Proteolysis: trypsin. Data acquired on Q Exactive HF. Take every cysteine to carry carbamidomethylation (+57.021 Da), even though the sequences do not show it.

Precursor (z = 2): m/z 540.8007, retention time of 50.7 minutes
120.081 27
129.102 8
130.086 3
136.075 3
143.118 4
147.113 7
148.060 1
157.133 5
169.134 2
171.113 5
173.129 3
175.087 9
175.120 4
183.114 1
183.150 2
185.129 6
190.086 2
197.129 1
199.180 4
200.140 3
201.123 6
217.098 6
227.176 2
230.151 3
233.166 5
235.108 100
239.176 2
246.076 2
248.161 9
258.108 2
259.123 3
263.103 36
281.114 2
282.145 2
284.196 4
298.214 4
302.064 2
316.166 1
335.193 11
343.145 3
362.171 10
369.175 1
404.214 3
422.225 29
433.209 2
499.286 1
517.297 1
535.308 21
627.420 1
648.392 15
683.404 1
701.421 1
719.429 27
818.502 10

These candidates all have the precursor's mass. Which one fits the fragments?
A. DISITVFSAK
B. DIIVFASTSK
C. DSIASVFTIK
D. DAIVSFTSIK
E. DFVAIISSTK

Answer: E

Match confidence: 99%
Peak identities:
| m/z | ion |
|---|---|
| 235.11 | a2 |
| 263.10 | b2 |
| 422.23 | y4 |
| 120.08 | immonium F |
| 719.43 | y7 |
| 535.31 | y5 |
| 648.39 | y6 |
| 335.19 | y3 |
| 362.17 | b3 |
| 818.50 | y8 |
| 248.16 | y2 |
| 129.10 | y1-H2O |
| 147.11 | y1 |
| 185.13 | int AI |
| 201.12 | int IS |
| 157.13 | int AI-CO |
| 171.11 | int VA |
| 284.20 | int VAI |
| 199.18 | int II-CO |
| 143.12 | int VA-CO |
| 298.21 | int AII |
| 130.09 | y1-NH3 |
| 404.21 | y4-H2O |
| 230.15 | y2-H2O |
| 173.13 | int IS-CO |
| 433.21 | b4 |
| 227.18 | int II |
| 701.42 | y7-H2O |
| 517.30 | y5-H2O |
| 183.11 | int IS-H2O |